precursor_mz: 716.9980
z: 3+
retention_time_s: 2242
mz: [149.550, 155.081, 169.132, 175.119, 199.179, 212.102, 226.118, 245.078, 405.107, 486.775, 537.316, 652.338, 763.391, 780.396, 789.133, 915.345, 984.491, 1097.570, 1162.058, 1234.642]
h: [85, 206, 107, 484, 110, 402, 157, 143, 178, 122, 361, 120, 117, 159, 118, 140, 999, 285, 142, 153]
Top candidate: PNC(cam)DELADHIGFQDAYKR - fairly confident, 90%
PTMs: carbamidomethylation on C3
Molecular formula: C92H137N27O31S
Monoisotopic mass: 2147.9695 Da
Intensity explained: 75%
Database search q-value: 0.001
From protein: Osteocalcin (Bglap, P04640)
Location: 76-93
Observed mass: 2147.972 Da
Fragment annotation:
984.491  y8
175.119  y1
212.102  b2
537.316  y4
1097.570  y9
405.107  internal C(cam)DE
780.396  y6
1234.642  y10
245.078  internal DE
915.345  b8
652.338  y5

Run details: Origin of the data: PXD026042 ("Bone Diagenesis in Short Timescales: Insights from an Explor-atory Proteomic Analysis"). The specimen is from Rattus rattus. Exploratory bottom-up proteomics of rat limb bones to see how post-mortem conditions affect bone protein decay over short forensic timescales. Whole carcasses and excised fleshed limbs were exposed on a plastic surface, and defleshed bones were buried in soil. Samples were retrieved at intervals over 28 weeks, with 0-week controls. Recorded for this sample: material: limb bone; extract: acid-insoluble guanidine hydrochloride extract. Proteins were proteolysed with trypsin. Tandem mass spectra were obtained on Q Exactive HF.